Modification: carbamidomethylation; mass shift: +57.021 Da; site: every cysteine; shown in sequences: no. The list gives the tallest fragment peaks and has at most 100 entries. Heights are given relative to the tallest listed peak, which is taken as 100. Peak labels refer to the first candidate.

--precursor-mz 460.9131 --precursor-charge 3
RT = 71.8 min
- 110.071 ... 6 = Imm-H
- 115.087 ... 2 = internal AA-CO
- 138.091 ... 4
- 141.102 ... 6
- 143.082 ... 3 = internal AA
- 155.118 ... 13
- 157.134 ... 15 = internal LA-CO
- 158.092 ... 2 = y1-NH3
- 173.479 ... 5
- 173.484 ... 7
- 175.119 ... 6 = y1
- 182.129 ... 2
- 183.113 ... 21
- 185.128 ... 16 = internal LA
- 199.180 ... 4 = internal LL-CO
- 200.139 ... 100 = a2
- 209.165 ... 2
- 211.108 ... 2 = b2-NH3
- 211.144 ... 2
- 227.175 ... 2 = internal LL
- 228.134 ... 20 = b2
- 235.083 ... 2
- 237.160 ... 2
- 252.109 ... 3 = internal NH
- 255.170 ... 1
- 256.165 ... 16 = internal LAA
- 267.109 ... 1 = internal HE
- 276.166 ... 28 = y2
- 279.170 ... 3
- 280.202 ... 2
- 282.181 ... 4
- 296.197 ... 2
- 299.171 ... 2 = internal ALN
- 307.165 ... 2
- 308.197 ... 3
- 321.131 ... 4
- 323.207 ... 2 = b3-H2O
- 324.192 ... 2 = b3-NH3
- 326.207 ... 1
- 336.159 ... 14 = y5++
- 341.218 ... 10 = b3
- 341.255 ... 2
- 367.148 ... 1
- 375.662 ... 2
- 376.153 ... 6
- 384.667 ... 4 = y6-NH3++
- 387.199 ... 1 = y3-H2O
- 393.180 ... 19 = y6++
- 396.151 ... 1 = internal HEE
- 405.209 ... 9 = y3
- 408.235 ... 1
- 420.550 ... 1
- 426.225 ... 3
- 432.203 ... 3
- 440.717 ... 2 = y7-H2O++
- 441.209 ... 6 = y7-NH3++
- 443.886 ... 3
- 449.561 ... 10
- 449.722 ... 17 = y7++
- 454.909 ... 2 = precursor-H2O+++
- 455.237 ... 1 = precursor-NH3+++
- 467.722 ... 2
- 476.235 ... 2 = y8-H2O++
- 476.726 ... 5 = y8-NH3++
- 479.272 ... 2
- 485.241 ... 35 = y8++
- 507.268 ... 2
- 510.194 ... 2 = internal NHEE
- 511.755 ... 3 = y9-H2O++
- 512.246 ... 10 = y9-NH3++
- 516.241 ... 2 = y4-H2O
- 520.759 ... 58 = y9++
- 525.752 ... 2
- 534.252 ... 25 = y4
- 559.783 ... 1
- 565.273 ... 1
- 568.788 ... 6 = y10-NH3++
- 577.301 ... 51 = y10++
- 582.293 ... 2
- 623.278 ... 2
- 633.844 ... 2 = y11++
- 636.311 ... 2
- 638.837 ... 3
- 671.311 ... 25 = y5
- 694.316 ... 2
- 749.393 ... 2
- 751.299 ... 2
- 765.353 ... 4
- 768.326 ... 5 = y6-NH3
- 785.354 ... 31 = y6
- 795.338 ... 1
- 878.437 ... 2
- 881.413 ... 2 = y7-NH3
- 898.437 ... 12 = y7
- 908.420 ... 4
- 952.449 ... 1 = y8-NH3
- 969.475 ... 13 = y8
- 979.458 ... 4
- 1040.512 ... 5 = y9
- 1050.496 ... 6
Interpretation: NLLAALNHEETR
Assignment confidence: high, 99%
Modifications: none | Precursor mass error: +1.3 ppm | Backbone bonds with an ion: 11 of 11 | Protein's organism: Chlamydomonas reinhardtii

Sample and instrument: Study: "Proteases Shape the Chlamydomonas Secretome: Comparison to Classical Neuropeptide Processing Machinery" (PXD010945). Species of origin: Chlamydomonas reinhardtii. Sample details: material: soluble secretome of mating gametes; extract: SDS-PAGE gel slice, tryptic digest. The protein sample was treated with trypsin for digestion. Mass spectrometer: Orbitrap Fusion. Fragmentation method: HCD.